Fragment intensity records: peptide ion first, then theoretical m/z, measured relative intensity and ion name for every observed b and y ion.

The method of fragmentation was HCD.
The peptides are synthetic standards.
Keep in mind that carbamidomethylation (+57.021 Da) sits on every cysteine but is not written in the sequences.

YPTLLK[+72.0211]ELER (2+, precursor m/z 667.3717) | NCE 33
175.119,562 <y1>
261.123,199 <b2>
304.162,74 <y2>
362.171,135 <b3>
417.246,132 <y3>
430.248,52 <y6(2+)>
546.288,233 <y4>
585.840,439 <y9(2+)>
746.404,770 <y5>
859.488,763 <y6>
972.572,631 <y7>
1030.582,51 <b8>
1073.620,999 <y8>
1170.673,281 <y9>

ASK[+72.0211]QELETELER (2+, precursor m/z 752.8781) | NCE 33
175.119,455 <y1>
304.162,135 <y2>
359.193,131 <b3>
417.246,155 <y3>
546.288,166 <y4>
647.336,385 <y5>
673.844,87 <y10(2+)>
776.378,487 <y6>
889.463,710 <y7>
1018.505,897 <y8>
1146.564,999 <y9>

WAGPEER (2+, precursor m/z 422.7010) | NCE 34
175.119,633 <y1>
258.124,73 <b2>
265.632,57 <y4(2+)>
294.143,21 <y5(2+)>
304.162,393 <y2>
315.145,21 <b3>
433.204,53 <y3>
530.257,274 <y4>
587.278,854 <y5>
658.315,999 <y6>

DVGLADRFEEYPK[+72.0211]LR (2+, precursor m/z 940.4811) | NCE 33
175.119,579 <y1>
215.103,116 <b2>
272.124,288 <b3>
288.203,85 <y2>
385.208,59 <b4>
456.245,26 <b5>
585.372,275 <y4>
655.349,552 <y9(2+)>
712.862,29 <y10(2+)>
727.373,50 <b7>
748.435,382 <y5>
833.433,75 <y13(2+)>
874.442,29 <b8>
877.478,183 <y6>
882.968,999 <y14(2+)>
1003.484,112 <b9>
1006.520,125 <y7>
1132.527,317 <b10>
1153.589,244 <y8>
1295.590,242 <b11>
1592.759,54 <b13>
1705.843,66 <b14>

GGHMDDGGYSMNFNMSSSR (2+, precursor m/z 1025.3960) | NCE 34
175.119,107 <y1>
252.109,999 <b3>
262.151,44 <y2>
349.183,59 <y3>
383.150,138 <b4>
436.215,160 <y4>
498.177,172 <b5>
567.255,103 <y5>
613.203,141 <b6>
670.225,56 <b7>
681.298,158 <y6>
727.246,90 <b8>
828.367,120 <y7>
890.310,80 <b9>
942.410,194 <y8>
968.375,89 <y17(2+)>
977.342,47 <b10>
1073.450,172 <y9>
1108.382,35 <b11>
1160.482,356 <y10>
1222.425,39 <b12>
1323.546,155 <y11>
1369.494,24 <b13>
1380.567,151 <y12>
1437.589,501 <y13>
1483.536,14 <b14>
1552.615,260 <y14>
1667.642,356 <y15>
1798.683,244 <y16>

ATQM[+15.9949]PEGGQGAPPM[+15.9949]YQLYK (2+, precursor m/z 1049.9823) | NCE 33
147.113,69 <y1>
301.151,308 <b3>
310.176,187 <y2>
423.260,97 <y3>
448.186,261 <b4>
551.319,90 <y4>
714.382,75 <y5>
826.393,68 <y15(2+)>
958.470,105 <y7>
1044.442,92 <b11>
1055.523,999 <y8>
1126.560,67 <y9>
1183.582,173 <y10>
1425.683,95 <y13>
1651.778,225 <y15>

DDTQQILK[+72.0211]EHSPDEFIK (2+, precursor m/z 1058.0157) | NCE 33
147.113,999 <y1>
231.061,319 <b2>
260.197,407 <y2>
332.109,298 <b3>
407.265,156 <y3>
460.167,130 <b4>
536.308,152 <y4>
588.226,291 <b5>
701.310,294 <b6>
748.388,297 <y6>
835.420,290 <y7>
972.479,167 <y8>
1101.521,226 <y9>
1414.721,191 <y11>

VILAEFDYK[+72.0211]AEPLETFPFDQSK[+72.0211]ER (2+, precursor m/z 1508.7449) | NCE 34
175.119,651 <y1>
213.160,302 <b2>
719.368,647 <y5>
788.419,239 <b7>
1078.516,999 <y8>
1665.812,881 <y13>
1865.892,370 <y15>

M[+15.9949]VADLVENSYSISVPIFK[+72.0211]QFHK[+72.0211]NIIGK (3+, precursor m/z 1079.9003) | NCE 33
147.113,125 <y1>
204.134,251 <y2>
247.111,560 <b2>
317.218,283 <y3>
318.148,375 <b3>
433.175,701 <b4>
544.345,75 <y5>
546.259,154 <b5>
645.328,94 <b6>
744.461,124 <y6>
752.420,78 <y11(2+)>
774.370,60 <b7>
857.488,362 <y13(2+)>
881.520,142 <y7>
950.538,60 <y15(2+)>
1028.589,121 <y8>
1156.647,121 <y9>
1356.763,153 <y10>
1503.832,111 <y11>
1713.969,999 <y13>
1900.069,70 <y15>

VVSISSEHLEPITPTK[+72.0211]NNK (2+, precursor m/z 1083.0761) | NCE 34
147.113,250 <y1>
199.144,246 <b2>
261.156,102 <y2>
286.176,235 <b3>
375.199,250 <y3>
575.315,315 <y4>
773.415,957 <y6>
839.426,605 <b8>
840.434,134 <y14(2+)>
874.463,599 <y7>
952.510,478 <b9>
1033.542,95 <y18(2+)>
1081.552,997 <b10>
1084.600,999 <y9>
1178.605,149 <b11>
1213.642,298 <y10>
1291.689,312 <b12>
1326.726,136 <y11>
1392.737,161 <b13>
1463.785,118 <y12>

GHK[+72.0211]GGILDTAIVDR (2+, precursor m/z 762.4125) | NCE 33
175.119,999 <y1>
195.088,357 <b2>
290.146,27 <y2>
389.214,52 <y3>
395.204,210 <b3>
395.209,210 <y7(2+)>
452.225,27 <b4>
509.247,33 <b5>
622.331,43 <b6>
674.383,148 <y6>
733.902,43 <y13(2+)>
789.410,106 <y7>
850.442,39 <b8>
902.494,131 <y8>
1015.578,40 <y9>
1072.600,85 <y10>
1129.621,483 <y11>
1329.737,439 <y12>

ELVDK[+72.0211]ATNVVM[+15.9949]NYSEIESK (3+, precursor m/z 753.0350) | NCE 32
147.113,634 <y1>
234.145,204 <y2>
243.134,999 <b2>
329.176,255 <b5(2+)>
342.202,170 <b3>
363.187,126 <y3>
428.208,51 <y7(2+)>
476.271,208 <y4>
558.747,94 <y9(2+)>
605.314,282 <y5>
608.282,165 <y10(2+)>
644.826,70 <b11(2+)>
692.346,548 <y6>
829.430,255 <b7>
943.473,220 <b8>
969.452,245 <y8>
1012.480,47 <b17(2+)>
1042.542,200 <b9>
1064.528,19 <y18(2+)>
1116.488,328 <y9>
1141.610,96 <b10>
1215.556,185 <y10>
1314.625,50 <y11>
1428.667,20 <y12>